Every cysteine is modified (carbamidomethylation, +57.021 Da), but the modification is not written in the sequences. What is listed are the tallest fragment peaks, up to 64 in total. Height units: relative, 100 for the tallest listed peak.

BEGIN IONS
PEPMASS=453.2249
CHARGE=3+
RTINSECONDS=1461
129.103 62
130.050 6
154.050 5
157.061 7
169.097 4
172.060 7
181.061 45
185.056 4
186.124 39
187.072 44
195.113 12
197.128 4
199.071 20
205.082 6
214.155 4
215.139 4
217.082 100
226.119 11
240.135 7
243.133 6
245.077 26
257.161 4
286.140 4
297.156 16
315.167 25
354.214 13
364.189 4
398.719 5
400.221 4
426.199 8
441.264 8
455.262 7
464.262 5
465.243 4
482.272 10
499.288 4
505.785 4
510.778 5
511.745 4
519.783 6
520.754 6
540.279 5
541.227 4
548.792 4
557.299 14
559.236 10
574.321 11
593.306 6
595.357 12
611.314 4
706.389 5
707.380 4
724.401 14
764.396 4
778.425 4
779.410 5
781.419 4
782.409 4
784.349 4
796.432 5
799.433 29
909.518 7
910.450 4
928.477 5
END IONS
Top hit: DEGKEPQKQLEG
Probability: 0.99
Modifications: none | Monoisotopic mass: 1356.6521 Da | Precursor error: +0.5 ppm | Cleavages seen: 6 of 11 | Neutral mass: 1356.653 Da | Order not fixed by the main ion series: D1-E2, G3-K4, P6-Q7, K8-Q9, E11-G12
Marked peaks: 217.082 -> a2, 187.072 -> y2-H2O, 799.433 -> y7, 245.077 -> b2, 315.167 -> int(EGK), 297.156 -> int(EGK-H2O), 557.299 -> y10^2+, 724.401 -> int(PQKQLE), 354.214 -> int(PQK), 595.357 -> int(PQKQL), 574.321 -> y5, 482.272 -> int(PQKQ), 559.236 -> b5, 519.783 -> y9-H2O^2+, 205.082 -> y2, 520.754 -> b9^2+, 928.477 -> y8, 784.349 -> b7, 781.419 -> y7-H2O, 400.221 -> y7^2+, 511.745 -> b9-H2O^2+, 499.288 -> int(KQLE), 541.227 -> b5-H2O, 782.409 -> y7-NH3

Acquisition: Proteolysis: Asp-N. Fragment spectra were generated by HCD and measured on Orbitrap Exploris 480.